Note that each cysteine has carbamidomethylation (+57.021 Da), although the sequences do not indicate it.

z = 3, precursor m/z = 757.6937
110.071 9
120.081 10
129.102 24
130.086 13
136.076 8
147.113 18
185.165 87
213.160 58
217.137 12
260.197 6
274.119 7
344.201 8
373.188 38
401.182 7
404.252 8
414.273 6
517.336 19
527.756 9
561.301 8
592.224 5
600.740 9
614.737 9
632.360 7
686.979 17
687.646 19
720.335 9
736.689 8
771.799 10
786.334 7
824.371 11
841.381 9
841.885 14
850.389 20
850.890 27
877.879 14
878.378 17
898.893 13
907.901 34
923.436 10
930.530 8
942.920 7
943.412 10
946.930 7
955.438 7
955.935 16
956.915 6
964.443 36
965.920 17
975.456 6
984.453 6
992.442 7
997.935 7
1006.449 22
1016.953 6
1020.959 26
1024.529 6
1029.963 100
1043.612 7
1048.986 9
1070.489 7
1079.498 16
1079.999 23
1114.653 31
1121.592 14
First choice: LVMLDCSENQLGQLDLSGLK plus a calcium ion in place of two protons (+37.947 Da), site not determined (0.90)
Annotated peaks: y1-H2O at 129.10, y1-NH3 at 130.09, y1 at 147.11, a2 at 185.17, b2 at 213.16, y2 at 260.20, b3 at 344.20, y4 at 404.25, y5 at 517.34, y6 at 632.36, y18+++ at 686.98, y15-H2O++ at 841.38, y15-H2O++ isotope at 841.89, y15++ at 850.39, y15++ isotope at 850.89, y16-H2O++ at 898.89, y16++ at 907.90, y9 at 930.53, y17-H2O++ at 955.44, y17-NH3++ at 955.94, y17++ at 964.44, y18-H2O++ at 1020.96, y18++ at 1029.96, y10 at 1043.61, y19-H2O++ at 1070.49, y19++ at 1079.50, y19++ isotope at 1080.00

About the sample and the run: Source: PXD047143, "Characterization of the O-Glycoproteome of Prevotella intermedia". Taxonomy: Prevotella intermedia ATCC 25611 = DSM 20706. Sample details: strain: ATCC 25611. Digestion protease: trypsin. Data were collected on Orbitrap Fusion Lumos.